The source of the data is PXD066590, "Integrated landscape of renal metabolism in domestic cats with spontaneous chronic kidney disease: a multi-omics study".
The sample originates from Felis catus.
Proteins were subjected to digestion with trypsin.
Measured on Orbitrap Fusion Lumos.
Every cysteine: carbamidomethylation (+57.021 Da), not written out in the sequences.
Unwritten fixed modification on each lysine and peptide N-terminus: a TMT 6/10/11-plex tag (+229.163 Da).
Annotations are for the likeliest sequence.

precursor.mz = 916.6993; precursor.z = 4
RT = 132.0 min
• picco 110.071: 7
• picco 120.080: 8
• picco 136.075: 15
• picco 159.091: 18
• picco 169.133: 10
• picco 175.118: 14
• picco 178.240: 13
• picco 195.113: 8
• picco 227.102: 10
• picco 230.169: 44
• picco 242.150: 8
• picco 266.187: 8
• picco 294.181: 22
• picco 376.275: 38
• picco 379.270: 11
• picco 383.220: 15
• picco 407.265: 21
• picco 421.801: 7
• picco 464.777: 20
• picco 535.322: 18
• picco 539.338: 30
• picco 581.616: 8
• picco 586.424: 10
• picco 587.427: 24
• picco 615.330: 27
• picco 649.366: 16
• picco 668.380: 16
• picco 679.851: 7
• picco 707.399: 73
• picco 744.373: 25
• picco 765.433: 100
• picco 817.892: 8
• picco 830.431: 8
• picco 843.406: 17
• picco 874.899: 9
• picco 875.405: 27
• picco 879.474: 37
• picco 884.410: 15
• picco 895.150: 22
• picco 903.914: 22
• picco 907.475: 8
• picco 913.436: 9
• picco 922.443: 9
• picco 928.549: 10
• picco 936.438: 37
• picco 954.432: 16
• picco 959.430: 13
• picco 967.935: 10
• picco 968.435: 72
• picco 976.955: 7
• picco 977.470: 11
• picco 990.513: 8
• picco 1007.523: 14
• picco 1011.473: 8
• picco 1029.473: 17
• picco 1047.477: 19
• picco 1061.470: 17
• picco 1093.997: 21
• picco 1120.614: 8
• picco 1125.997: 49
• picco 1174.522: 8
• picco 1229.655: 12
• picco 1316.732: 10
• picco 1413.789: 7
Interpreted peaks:
765.433 y4
707.399 y10²⁺
968.435 b12²⁺
1125.997 b14²⁺
230.169 tag ion
376.275 y1
879.474 y5
539.338 y2
615.330 b6²⁺
875.405 b10²⁺
744.373 b8²⁺
587.427 b1
903.914 b11²⁺
294.181 internal PPV
407.265 b3²⁺
464.777 b4²⁺
159.091 imm(W)
535.322 internal PPVIQ
1061.470 b13²⁺
649.366 internal PPVIQN
668.380 y3
383.220 y4²⁺
136.075 imm(Y)
959.430 b12-H2O²⁺
1229.655 b6
928.549 b4
227.102 internal PE
1316.732 y9
990.513 y6-NH3
195.113 internal PP
1174.522 b15²⁺
1120.614 y7
817.892 b9²⁺
242.150 internal IQ
1413.789 y10
679.851 b7²⁺
Candidates:
  KPEDWDEEM(ox)DGEWEPPVIQNPEYK, 99%
PTMs: oxidation on M9 | Elemental formula: C156[13C]12H246N33[15N]3O53S | Precursor mass error: -0.4 ppm | Share of listed intensity explained: 71% | Backbone bonds with an ion: 19 of 23 | Source protein: Calreticulin (CALR, A0ABI8ARZ6) | Location: 249-272 | Protein's organism: Felis catus | Stretches of unproven order: P2-E3, W5-D6, P16-V17, I18-Q19